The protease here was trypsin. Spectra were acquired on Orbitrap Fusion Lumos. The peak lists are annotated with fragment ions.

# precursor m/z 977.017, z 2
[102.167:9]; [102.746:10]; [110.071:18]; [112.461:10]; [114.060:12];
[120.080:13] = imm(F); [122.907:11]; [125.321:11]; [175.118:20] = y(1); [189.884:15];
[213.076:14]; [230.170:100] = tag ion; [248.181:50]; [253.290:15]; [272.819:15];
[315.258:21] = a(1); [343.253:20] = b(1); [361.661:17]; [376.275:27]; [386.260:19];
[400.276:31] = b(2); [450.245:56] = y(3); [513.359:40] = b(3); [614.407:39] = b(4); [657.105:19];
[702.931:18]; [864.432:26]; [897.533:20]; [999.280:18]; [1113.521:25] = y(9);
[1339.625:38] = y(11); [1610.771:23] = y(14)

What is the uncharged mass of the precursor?
Subtract 1.00728 from the m/z and multiply the result by 2: 1952.019 Da.

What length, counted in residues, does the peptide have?
15 residues.

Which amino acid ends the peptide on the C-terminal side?
Arginine, R.

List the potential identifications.
(+229.16)-LGITPEGQSYLDQFR (firm, 99%)

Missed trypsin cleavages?
None present.

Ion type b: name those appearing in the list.
b1, b2, b3 and b4.

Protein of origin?
WASH complex subunit 4 (WASHC4, A0ABI7ZMX8), residues 1002 to 1016.

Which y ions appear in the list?
y1, y3, y9, y11 and y14.